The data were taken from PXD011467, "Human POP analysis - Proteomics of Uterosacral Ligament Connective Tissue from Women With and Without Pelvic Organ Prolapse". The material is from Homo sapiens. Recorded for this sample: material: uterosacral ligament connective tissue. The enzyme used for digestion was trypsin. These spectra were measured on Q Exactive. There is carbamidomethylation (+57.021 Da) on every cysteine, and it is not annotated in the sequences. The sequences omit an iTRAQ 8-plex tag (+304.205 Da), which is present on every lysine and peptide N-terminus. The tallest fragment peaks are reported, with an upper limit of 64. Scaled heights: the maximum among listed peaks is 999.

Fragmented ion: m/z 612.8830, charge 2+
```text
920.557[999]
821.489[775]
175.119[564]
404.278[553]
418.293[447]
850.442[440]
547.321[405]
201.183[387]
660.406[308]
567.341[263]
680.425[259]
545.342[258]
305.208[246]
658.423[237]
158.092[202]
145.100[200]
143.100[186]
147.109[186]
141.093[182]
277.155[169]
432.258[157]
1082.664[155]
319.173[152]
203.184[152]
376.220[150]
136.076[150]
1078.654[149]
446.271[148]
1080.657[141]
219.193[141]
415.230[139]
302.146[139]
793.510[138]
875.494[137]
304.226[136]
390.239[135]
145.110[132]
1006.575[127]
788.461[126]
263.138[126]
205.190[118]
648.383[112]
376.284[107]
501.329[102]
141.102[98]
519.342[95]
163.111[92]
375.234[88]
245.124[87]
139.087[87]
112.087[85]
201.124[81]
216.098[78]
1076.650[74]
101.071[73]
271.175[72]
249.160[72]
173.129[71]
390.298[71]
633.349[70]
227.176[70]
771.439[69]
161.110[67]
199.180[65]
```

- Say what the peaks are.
  y1 +R = 175.119; y3 +GS = 319.173; y4 +I = 432.258; y5 +L = 545.342; y6 +L = 658.423; y7 +Y = 821.489; b1 +V = 404.278; b2 +Y = 567.341; b3 +L = 680.425; b4 +L = 793.510; y1-NH3 = 158.092; y2-NH3 = 245.124; y3-NH3 = 302.146; y4-NH3 = 415.230; a1 = 376.284; YLL internal = 390.239; immonium R-NH3 = 112.087; immonium Y = 136.076

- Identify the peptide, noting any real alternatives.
  1) VYLLIGSR (0.99)

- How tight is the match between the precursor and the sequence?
  m/z calculated: 612.8845. Resulting error: -2.5 ppm.

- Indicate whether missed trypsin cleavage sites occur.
  No missed cleavages.

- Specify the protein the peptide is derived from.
  Olfactomedin-like protein 1 (OLFML1, Q6UWY5), residues 175 to 182.

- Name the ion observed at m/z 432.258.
  That's y4 at m/z 432.258, in other words the last 4 residues (IGSR), charge 1+.